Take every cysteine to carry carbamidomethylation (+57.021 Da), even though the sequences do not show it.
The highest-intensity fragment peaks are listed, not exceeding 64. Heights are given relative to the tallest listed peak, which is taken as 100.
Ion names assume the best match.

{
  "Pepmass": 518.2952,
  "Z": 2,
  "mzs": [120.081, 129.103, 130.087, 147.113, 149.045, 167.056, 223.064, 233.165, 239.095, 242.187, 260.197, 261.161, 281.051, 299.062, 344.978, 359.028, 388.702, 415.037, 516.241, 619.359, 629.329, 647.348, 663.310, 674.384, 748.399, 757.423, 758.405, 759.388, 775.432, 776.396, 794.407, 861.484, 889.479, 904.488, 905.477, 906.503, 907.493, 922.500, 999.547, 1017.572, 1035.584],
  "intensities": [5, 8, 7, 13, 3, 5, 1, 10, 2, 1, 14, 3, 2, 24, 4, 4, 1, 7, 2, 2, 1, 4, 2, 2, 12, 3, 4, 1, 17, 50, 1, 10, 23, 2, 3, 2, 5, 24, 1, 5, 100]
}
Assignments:
120.081,F immonium
129.103,y1-18
130.087,y1-17
147.113,y1
233.165,a2
242.187,y2-18
260.197,y2
261.161,b2
388.702,b6(2+)
516.241,int(TREE)
619.359,a5
647.348,b5
674.384,y5
748.399,a6
757.423,y6-18
758.405,y6-17
775.432,y6
776.396,b6
861.484,a7
889.479,b7
904.488,y7-18
905.477,y7-17
922.500,y7
1035.584,p
Candidates:
* LFTREELK: 0.99
PTMs: none | Calculated monoisotopic mass: 1034.5760 Da | Error: -0.2 ppm | Matched intensity: 82% | Precursor neutral mass: 1034.576 Da | Residues whose order the peaks leave open: R4-E5

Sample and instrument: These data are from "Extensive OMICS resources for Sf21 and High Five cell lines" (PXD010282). Organisms in this study: Spodoptera frugiperda and Trichoplusia ni. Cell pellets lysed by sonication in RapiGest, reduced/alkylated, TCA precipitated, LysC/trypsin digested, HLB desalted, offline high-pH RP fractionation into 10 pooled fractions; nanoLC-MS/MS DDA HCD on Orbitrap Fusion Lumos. Sample conditions: strain: High Five; material: cells; extract: tryptic peptides, high pH reversed-phase prefractionated; method: MaxQuant Andromeda peak list, HCD FTMS. The proteins had been digested by trypsin. The software merged each recognised isotope cluster into one peak at charge 1.